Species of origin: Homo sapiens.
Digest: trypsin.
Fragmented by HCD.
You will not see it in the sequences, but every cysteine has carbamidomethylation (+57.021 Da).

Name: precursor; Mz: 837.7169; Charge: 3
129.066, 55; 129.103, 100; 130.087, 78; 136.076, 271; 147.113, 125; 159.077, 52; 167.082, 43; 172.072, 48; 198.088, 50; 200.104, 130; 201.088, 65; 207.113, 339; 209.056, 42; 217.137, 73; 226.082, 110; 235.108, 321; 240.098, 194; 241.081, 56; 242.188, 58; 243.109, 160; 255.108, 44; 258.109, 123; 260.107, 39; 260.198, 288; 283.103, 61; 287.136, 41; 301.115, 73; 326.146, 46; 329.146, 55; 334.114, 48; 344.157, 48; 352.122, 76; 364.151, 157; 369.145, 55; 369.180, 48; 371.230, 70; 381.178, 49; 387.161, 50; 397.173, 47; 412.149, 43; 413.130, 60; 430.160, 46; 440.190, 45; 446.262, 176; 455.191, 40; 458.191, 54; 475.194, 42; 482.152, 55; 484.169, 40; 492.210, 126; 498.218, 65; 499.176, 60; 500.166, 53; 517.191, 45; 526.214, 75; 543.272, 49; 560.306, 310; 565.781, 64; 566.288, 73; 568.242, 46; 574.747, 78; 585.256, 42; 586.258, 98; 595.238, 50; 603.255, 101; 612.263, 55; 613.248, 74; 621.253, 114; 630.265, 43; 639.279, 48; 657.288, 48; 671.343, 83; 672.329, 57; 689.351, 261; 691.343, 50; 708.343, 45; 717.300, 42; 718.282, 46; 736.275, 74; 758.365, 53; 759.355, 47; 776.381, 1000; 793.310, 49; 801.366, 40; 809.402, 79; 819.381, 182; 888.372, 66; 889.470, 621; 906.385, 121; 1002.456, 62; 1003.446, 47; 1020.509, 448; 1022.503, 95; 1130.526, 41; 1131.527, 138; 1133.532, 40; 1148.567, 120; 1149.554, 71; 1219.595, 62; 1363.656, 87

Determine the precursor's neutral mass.
Multiplying (m/z − 1.00728) by 3 gives a neutral mass of 2510.129 Da.

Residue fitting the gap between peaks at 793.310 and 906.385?
Delta = 113.075; match: leucine or isoleucine (L/I) (residue mass 113.084).

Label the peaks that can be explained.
{"129.10": "y1-18", "130.09": "y1-17", "136.08": "immonium Y", "147.11": "y1", "159.08": "int SA", "172.07": "int NG", "200.10": "int AQ", "201.09": "int AE", "207.11": "a2", "235.11": "b2", "240.10": "int EQ-18", "242.19": "y2-18", "243.11": "int NQ", "258.11": "int EQ", "260.11": "int QM", "260.20": "y2", "283.10": "int ENG-18", "287.14": "int SAQ", "301.12": "int ENG", "329.15": "int AEQ", "344.16": "int QGSA", "364.15": "b3", "371.23": "y3-18", "387.16": "int NQGS", "430.16": "int QEN[Deamidated]G", "446.26": "y4", "458.19": "int AEQE", "492.21": "b4", "560.31": "y5", "565.78": "y10-18^2+", "566.29": "y10-18^2+ 13C", "621.25": "b5", "671.34": "y6-18", "672.33": "y6-17", "689.35": "y6", "736.28": "b6", "758.37": "y7-18", "759.36": "y7-17", "776.38": "y7", "793.31": "b7", "888.37": "b8-18", "889.47": "y8", "906.39": "b8", "1020.51": "y9", "1131.53": "y10-17", "1148.57": "y10", "1219.60": "y11", "1363.66": "y13"}

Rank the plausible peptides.
YAEQEN[Deamidated]GINQGSAQMLSENGELK (0.99)

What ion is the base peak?
Assignment for m/z 776.381: y7, i.e. the last 7 residues (SENGELK), charge 1+.

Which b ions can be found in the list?
b2, b3, b4, b5, b6, b7 and b8.

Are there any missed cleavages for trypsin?
No missed sites.